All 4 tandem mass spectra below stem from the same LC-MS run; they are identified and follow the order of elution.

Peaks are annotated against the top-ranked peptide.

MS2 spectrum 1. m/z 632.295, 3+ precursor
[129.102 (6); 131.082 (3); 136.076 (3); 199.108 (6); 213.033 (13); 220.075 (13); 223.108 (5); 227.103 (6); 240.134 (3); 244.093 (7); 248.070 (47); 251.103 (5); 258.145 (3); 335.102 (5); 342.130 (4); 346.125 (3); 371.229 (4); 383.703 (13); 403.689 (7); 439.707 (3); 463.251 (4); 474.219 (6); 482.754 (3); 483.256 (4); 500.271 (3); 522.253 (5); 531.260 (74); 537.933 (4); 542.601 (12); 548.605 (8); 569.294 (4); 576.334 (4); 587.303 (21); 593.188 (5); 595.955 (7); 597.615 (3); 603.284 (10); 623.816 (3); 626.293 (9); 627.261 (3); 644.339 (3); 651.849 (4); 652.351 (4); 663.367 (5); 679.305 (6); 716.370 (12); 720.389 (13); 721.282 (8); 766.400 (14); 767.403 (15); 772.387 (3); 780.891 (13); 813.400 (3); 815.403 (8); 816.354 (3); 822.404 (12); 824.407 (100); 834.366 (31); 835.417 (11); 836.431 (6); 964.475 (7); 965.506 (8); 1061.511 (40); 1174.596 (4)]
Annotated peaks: 463.251: y4+; 576.334: y5+ +L; 663.367: y6+ +S; 720.389: y7+ +G; 835.417: y8+ +D; 1061.511: y10+ +PE; 531.260: y10++; 1174.596: y11+ +I; 651.849: y12++ +K; 716.370: y13++ +E; 780.891: y14++ +E; 824.407: y15++ +S; 603.284: y16+++ +C[Carbamidomethyl]; 248.070: b2+ +SC[Carbamidomethyl]; 335.102: b3+ +S; 593.188: b5+ +EE; 721.282: b6+ +K; 834.366: b7+ +I; 129.102: y1-H2O+; 474.219: y9-NH3++; 522.253: y10-H2O++; 815.403: y15-H2O++; 816.354: b7-H2O+; 220.075: a2+; 626.293: prec-H2O+++; 199.108: internal-PE-CO; 227.103: internal-PE; 240.134: internal-EK-H2O; 258.145: internal-EK; 342.130: internal-PED; 346.125: internal-SEE; 371.229: internal-EKI; 500.271: internal-EEKI; 652.351: y12++ 13C
Assignment: SC[Carbamidomethyl]SEEKIPEDGSLNTTK (confidence 99%)
PTMs: carbamidomethylation on C2 | Molecular formula: C76H127N21O33S | Neutral mass: 1893.863 Da

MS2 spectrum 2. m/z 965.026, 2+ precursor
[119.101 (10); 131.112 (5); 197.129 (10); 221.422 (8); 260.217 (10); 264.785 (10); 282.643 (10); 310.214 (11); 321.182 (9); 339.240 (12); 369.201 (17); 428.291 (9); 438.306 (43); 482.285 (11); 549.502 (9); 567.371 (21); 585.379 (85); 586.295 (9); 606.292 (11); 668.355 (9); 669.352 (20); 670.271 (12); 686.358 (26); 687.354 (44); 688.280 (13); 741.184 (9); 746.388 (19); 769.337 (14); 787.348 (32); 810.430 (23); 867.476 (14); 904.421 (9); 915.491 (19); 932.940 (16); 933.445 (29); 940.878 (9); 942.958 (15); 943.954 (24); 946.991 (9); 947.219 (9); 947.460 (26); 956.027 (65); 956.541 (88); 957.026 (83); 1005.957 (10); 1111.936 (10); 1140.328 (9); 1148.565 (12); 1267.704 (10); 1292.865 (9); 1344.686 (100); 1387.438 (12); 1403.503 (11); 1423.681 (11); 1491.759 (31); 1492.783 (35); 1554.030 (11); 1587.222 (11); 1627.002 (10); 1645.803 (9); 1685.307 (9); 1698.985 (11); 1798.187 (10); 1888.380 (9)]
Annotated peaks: 369.201: y3+ +HGR; 482.285: y4+ +L; 1148.565: y10+; 1344.686: y12+ +PV; 1491.759: y13+ +F; 746.388: y13++; 810.430: y14++ +K; 915.491: y16++ +PL; 197.129: b2+ +VP; 310.214: b3+ +L; 438.306: b4+ +K; 585.379: b5+ +F; 567.371: b5-H2O+; 956.027: prec-H2O++; 339.240: internal-PLK
Assignment: VPLKFPVQENASHLHGR (confidence 99%)
PTMs: none | Molecular formula: C87H137N27O23 | Neutral mass: 1928.037 Da

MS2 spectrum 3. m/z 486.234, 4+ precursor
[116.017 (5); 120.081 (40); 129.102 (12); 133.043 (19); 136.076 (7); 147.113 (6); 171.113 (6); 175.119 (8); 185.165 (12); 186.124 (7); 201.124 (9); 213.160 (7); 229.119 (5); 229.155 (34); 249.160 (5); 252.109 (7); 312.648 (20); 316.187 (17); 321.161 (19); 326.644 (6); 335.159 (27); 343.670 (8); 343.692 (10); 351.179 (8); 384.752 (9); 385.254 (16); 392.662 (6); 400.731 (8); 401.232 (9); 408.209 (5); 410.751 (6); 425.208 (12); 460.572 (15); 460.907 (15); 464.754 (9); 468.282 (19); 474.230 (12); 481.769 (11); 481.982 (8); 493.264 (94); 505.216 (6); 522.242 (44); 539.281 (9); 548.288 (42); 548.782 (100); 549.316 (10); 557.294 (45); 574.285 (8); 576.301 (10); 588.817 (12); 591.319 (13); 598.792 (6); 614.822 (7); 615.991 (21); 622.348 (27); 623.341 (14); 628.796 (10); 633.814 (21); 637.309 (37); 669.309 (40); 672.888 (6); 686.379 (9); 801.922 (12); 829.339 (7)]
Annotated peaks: 175.119: y1+ +R; 549.316: y5+; 686.379: y6+ +H; 343.692: y6++; 408.209: y7++ +E; 464.754: y8++ +L; 493.264: y9++ +G; 557.294: y10++ +Q; 637.309: y11++ +C[Carbamidomethyl]; 425.208: y11+++; 474.230: y12+++ +F; 252.109: b2+ +NH; 351.179: b3+ +V; 522.242: b5+ +GN; 669.309: b6+ +F; 335.159: b6++; 829.339: b7+ +C[Carbamidomethyl]; 548.288: y10-H2O++; 548.782: y10-NH3++; 628.796: y11-NH3++; 505.216: b5-NH3+; 326.644: b6-NH3++; 481.982: prec-NH3++++; 171.113: internal-GL; 120.081: F immonium; 133.043: C(cam) immonium
Assignment: NHVGNFC[Carbamidomethyl]QGLEHGFGIR (confidence 99%)
PTMs: carbamidomethylation on C7 | Molecular formula: C84H124N28O24S | Neutral mass: 1940.907 Da

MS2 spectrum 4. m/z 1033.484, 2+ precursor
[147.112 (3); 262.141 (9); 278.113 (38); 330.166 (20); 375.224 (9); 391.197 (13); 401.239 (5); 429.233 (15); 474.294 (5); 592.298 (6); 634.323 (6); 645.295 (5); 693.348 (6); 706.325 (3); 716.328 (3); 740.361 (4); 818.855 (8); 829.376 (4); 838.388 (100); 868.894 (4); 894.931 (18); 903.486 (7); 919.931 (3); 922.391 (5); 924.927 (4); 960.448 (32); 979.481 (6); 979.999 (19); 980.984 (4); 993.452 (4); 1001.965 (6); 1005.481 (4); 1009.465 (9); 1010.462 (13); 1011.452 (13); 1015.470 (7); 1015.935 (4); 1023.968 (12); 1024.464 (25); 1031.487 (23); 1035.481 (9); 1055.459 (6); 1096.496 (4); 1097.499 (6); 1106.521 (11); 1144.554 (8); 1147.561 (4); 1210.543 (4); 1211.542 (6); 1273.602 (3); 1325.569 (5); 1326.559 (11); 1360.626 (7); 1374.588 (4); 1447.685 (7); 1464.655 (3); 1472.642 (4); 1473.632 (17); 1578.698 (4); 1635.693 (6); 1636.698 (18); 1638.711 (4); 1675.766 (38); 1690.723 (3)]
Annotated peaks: 147.112: y1+ +K; 960.448: y7+; 1031.487: y8+ +A; 1144.554: y9+ +I; 1273.602: y10+ +E; 1360.626: y11+ +S; 1447.685: y12+ +S; 1578.698: y13+ +M; 1675.766: y14+ +P; 838.388: y14++; 894.931: y15++ +I; 278.113: b2+ +YN; 391.197: b3+ +I; 706.325: b6+ +PMS; 922.391: b8+ +SE; 1035.481: b9+ +I; 1106.521: b10+ +A; 829.376: y14-H2O++; 1024.464: prec-H2O++; 330.166: internal-SEI; 645.295: internal-PMSSEI
Assignment: YNIPMSSEIAPNYEFYK (confidence 99%)
PTMs: none | Molecular formula: C96H136N20O29S | Neutral mass: 2064.953 Da

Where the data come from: The sample: run type: standard. Fragmented by HCD. Source: synthetic peptides.